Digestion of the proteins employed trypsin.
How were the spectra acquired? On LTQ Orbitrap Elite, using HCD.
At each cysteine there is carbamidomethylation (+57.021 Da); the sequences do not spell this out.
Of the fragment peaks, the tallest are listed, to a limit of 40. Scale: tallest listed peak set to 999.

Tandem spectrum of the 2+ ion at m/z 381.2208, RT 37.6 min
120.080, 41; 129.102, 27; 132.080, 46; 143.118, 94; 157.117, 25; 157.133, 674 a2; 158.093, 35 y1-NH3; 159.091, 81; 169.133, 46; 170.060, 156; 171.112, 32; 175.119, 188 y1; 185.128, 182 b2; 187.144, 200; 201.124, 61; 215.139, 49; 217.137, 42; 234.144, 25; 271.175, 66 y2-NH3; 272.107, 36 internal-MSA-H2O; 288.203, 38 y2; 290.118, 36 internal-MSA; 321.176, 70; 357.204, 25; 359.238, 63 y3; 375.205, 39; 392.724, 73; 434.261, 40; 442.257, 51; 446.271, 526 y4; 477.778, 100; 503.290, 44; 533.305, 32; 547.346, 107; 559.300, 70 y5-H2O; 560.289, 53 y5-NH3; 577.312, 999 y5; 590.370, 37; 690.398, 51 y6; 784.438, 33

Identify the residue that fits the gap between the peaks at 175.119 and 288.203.
A residue mass of 113.084, that of leucine or isoleucine (L/I), matches the observed gap of 113.084.

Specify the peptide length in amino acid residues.
The peptide has 7 residues.

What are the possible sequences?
{"ALMSAIR": 0.99}

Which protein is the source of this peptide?
Leukotriene A-4 hydrolase (LTA4H, P09960), residues 169 to 175.

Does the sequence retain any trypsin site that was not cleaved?
None present.